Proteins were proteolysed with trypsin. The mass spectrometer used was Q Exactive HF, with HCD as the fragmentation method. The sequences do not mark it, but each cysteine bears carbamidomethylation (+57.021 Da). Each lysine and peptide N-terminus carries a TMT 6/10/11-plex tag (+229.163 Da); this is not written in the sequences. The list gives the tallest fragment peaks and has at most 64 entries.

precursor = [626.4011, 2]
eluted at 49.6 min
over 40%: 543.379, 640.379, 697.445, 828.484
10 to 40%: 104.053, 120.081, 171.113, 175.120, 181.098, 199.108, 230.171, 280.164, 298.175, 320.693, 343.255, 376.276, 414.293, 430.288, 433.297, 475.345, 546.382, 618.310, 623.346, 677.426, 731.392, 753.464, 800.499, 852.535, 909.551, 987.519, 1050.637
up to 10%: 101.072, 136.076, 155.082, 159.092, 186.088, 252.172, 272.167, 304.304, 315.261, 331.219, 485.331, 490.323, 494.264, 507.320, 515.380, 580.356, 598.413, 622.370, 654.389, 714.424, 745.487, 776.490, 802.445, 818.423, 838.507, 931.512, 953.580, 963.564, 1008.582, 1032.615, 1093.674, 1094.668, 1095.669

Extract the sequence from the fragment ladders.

Precursor: m/z 626.4011; charge: 2+; neutral mass: 1250.788 Da.

y ladder as read from the C-terminus, with water plus a proton (19.018) as the base:
y1 376.276: +357.258 = K(+229.16)
y2 507.320: +131.044 = M
y3 654.389: +147.069 = F
y5 838.507: +184.118 = possibly A + L/I
y6 909.551: +71.044 = A
Subtract the last y ion from the whole peptide (MH+): 342.24 = L/I with the terminal +229.16

The b series is read from the N-terminus and starts from a proton (1.007):
b1 343.255: +342.248 = L/I with the terminal +229.16
b2 414.293: +71.038 = A
b3 485.331: +71.038 = A
b4 598.413: +113.082 = L/I
b5 745.487: +147.074 = F
The last b ion falls 488.30 short of MH+ minus water, which corresponds to possibly K(+229.16) + M

Peptide matched to the spectrum: IAALFMK, computed mass 1250.783 Da. The masses do not tell L from I, so that choice is not read from the ladders.

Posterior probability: 0.99
Annotated peaks: 376.276: y1 | 507.320: y2 | 654.389: y3 | 838.507: y5 | 909.551: y6 | 343.255: b1 | 414.293: b2 | 485.331: b3 | 598.413: b4 | 745.487: b5 | 315.261: a1 | 104.053: imm(M) | 120.081: imm(F) | 230.171: tag ion
Further peaks fit a co-eluting peptide: TVIPGMPTVIPPGLTR/3 at m/z 626.71, with 175.120: y1 | 430.288: b2 | 640.379: y6 | 697.445: b5 | 753.464: y7 | 828.484: b6 | 852.535: y8 | 953.580: y9 | 1050.637: y10